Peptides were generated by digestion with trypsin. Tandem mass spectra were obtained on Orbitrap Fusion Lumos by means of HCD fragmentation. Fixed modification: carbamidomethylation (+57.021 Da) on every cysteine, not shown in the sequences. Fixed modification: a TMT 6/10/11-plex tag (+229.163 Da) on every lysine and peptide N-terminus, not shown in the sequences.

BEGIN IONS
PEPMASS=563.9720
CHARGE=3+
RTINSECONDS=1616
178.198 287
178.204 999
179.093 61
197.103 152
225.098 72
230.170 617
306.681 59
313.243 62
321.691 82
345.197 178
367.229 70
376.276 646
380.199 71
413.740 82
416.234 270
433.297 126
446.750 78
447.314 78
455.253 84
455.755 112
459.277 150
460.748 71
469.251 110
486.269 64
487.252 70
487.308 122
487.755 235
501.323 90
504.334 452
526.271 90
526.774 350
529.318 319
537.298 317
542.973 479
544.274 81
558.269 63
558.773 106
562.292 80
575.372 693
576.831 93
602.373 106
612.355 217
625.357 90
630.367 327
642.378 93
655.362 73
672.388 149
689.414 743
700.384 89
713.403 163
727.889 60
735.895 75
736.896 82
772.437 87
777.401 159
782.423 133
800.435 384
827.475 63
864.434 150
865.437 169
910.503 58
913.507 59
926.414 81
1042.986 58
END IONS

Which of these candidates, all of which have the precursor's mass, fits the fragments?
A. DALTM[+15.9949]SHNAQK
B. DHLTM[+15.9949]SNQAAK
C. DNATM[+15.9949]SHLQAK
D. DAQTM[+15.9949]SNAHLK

Answer: A

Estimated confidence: 0.99
Peak labels:
mz,ion
689.414,y4
575.372,y3
376.276,y1
230.170,whole tag
504.334,y2
800.435,b6-CH4SO
630.367,b4
529.318,b3
416.234,b2
612.355,b4-H2O
345.197,b1
713.403,b5-CH4SO
777.401,b5
864.434,b6
672.388,y4-NH3
487.308,y2-NH3
602.373,a4
501.323,a3
413.740,y5^2+
558.269,b8^2+
913.507,y6